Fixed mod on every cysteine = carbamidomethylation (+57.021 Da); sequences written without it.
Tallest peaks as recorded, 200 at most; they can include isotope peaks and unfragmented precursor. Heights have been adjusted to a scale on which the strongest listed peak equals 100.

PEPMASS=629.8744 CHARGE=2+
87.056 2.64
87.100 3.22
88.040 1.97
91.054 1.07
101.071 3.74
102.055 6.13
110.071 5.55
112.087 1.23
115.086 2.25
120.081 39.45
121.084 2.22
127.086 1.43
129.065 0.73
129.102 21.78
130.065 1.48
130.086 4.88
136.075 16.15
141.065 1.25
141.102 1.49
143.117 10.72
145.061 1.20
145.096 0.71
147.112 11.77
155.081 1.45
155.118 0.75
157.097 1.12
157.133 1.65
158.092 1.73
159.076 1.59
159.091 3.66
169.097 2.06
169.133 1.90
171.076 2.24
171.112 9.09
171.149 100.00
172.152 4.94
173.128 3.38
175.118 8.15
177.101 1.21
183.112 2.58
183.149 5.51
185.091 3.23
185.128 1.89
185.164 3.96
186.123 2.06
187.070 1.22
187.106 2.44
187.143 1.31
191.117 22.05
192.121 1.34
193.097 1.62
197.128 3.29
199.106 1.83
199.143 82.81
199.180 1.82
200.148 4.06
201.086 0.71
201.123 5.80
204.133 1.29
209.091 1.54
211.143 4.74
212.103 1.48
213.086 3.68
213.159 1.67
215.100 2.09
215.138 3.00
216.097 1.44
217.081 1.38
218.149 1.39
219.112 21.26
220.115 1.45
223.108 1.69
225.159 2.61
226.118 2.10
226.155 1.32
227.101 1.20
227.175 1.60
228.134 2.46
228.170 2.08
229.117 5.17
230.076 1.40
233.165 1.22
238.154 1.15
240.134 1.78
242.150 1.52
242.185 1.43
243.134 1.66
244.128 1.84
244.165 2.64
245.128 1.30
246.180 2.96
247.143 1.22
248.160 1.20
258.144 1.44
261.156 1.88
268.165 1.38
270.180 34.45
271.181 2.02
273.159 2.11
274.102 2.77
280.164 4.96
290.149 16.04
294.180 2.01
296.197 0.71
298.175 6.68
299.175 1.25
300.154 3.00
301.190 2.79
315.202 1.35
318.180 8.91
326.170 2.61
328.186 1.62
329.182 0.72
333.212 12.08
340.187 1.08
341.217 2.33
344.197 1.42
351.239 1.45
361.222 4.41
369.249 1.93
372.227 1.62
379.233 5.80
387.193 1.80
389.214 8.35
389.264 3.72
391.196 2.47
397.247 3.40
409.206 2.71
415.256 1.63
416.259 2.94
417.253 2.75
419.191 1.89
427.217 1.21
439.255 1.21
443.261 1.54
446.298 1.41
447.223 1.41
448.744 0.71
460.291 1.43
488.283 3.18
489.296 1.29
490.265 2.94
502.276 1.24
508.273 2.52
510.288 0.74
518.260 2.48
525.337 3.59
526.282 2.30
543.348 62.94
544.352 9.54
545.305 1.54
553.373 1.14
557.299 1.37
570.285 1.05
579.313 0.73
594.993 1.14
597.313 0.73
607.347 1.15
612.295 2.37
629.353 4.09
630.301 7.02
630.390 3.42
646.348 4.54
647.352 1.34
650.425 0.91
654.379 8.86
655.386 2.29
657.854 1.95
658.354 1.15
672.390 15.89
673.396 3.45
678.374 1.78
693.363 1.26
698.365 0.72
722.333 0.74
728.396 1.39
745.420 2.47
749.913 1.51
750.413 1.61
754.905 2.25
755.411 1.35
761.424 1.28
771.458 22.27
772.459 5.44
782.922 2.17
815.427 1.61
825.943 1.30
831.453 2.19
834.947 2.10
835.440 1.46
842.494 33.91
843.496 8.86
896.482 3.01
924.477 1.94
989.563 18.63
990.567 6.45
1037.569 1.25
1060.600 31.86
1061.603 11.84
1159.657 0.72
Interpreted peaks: 147.112 y1 +K | 246.180 y2 +V | 333.212 y3 +S | 446.298 y4 +L | 543.348 y5 +P | 672.390 y6 +E | 771.458 y7 +V | 842.494 y8 +A | 989.563 y9 +F | 1060.600 y10 +A | 199.143 b2 +VV | 270.180 b3 +A | 488.283 b5 +FA | 129.102 y1-H2O | 130.086 y1-NH3 | 228.170 y2-H2O | 315.202 y3-H2O | 525.337 y5-H2O | 654.379 y6-H2O | 328.186 y6-NH3 2+ | 171.149 a2 | 242.185 a3 | 460.291 a5 | 143.117 internal-VA-CO | 169.097 internal-SV-H2O | 171.112 internal-VA | 173.128 internal-LS-CO | 183.112 internal-LS-H2O | 183.149 internal-PL-CO | 187.106 internal-SV | 191.117 internal-AF-CO | 199.106 internal-EP-CO | 201.123 internal-LS | 209.091 internal-EP-H2O | 211.143 internal-PL | 219.112 internal-AF | 227.101 internal-EP | 229.117 internal-VE | 280.164 internal-PLS-H2O | 290.149 internal-AFA | 298.175 internal-PLS | 300.154 internal-AVE | 318.180 internal-VAF | 326.170 internal-VEP | 340.187 internal-EPL | 389.214 internal-VAFA | 427.217 internal-EPLS | 439.255 internal-VEPL | 447.223 internal-FAVE | 102.055 E immonium | 120.081 F immonium | 121.084 F immonium 13C | 172.152 a2 13C | 192.121 internal-AF-CO 13C | 200.148 b2 13C | 220.115 internal-AF 13C | 271.181 b3 13C | 299.175 internal-PLS 13C | 544.352 y5 13C | 655.386 y6-H2O 13C | 673.396 y6 13C | 772.459 y7 13C | 843.496 y8 13C | 990.567 y9 13C | 1061.603 y10 13C
Top hit: VVAFAVEPLSVK
P(correct): 99%
Not ruled out: none found
PTMs: none | Formula: C60H99N13O16 | Mass error: +0.8 ppm | Share of listed intensity explained: 73% | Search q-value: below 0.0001 | Source protein: Transmembrane 9 superfamily member (PHATR_25752, B5Y536) | Location: 189-200 | Neutral mass: 1257.734 Da | Order not shown by the fragments: none

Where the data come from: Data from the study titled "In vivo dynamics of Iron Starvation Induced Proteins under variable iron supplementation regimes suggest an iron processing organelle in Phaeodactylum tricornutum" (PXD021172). Sample species: Phaeodactylum tricornutum. The study follows the in vivo localisation of fluorescently tagged iron starvation induced proteins in the diatom Phaeodactylum tricornutum under different iron sources and iron status. A global proteomic analysis compared iron-deficient cells with iron-deficient cells exposed to the siderophore-analogue gallium-desferrichrome (Ga(III)-DFCH) to identify cellular responses to siderophores. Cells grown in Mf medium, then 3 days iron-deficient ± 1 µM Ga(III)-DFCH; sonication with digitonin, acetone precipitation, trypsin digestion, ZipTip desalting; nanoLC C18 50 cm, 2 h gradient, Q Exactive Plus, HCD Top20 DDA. The sample: material: cells. Enzymatic digestion was performed using trypsin. For these measurements the instrument was Q Exactive Plus.